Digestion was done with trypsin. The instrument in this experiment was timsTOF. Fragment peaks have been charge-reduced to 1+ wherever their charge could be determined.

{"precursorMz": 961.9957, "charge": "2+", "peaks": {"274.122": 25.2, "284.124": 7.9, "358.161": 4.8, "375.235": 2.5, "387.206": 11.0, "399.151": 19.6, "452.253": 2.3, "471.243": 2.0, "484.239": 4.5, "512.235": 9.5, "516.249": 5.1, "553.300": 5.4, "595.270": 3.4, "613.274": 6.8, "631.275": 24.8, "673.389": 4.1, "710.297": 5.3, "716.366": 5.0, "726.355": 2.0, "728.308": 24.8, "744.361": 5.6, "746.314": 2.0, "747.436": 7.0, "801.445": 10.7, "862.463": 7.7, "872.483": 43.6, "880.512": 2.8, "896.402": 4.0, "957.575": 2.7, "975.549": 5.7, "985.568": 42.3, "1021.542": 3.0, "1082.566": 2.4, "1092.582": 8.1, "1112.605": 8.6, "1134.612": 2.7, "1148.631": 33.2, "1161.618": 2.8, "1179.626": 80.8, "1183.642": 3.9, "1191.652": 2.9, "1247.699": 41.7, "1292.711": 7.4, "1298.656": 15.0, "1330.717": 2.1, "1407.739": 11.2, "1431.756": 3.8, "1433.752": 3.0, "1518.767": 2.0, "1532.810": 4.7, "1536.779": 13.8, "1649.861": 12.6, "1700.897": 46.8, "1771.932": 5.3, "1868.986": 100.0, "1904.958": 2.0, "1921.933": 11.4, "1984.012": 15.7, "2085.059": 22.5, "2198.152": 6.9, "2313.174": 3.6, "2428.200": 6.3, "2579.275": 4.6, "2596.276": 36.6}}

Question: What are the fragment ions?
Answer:
274.122  b2
358.161  IED internal
387.206  b3
452.253  y4
471.243  IIED internal
516.249  b4
553.300  y5
631.275  b5
716.366  a6
726.355  b6-H2O
744.361  b6
880.512  y8
1082.566  y10
1161.618  y11-H2O
1179.626  y11
1292.711  y12
1407.739  y13
1518.767  y14-H2O
1536.779  y14
1649.861  y15

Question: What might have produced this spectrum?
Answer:
* C[Carbamidomethyl]IIEDIPSDTLITGTFK: 99%

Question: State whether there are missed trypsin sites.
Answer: None.

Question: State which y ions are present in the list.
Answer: y4, y5, y8, y10, y11, y12, y13, y14 and y15.